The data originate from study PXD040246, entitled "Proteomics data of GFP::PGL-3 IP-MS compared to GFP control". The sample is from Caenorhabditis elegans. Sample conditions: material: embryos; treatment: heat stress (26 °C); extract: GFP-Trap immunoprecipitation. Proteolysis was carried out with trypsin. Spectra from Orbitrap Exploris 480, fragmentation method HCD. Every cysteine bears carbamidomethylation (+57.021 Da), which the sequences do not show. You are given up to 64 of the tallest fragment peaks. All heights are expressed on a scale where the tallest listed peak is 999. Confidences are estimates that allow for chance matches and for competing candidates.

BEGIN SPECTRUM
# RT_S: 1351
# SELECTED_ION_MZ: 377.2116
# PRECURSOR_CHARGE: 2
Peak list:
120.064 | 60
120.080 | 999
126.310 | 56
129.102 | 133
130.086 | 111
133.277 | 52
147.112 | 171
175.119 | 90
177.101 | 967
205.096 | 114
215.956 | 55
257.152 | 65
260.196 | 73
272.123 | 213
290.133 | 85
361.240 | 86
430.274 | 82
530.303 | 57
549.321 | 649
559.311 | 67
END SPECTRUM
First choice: GFSTTLK (prob. 0.95)
Mods: none
Theoretical neutral mass: 752.4069 Da
Share of listed intensity explained: 86%
Bonds covered: 4 of 6
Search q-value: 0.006
Observed mass: 752.409 Da
Order not shown by the fragments: G1-F2, S3-T4
Fragment ions: 120.080: immonium F, 177.101: a2, 549.321: y5, 272.123: internal STT-H2O, 147.112: y1, 129.102: y1-H2O, 205.096: b2, 130.086: y1-NH3, 361.240: y3, 290.133: internal STT, 260.196: y2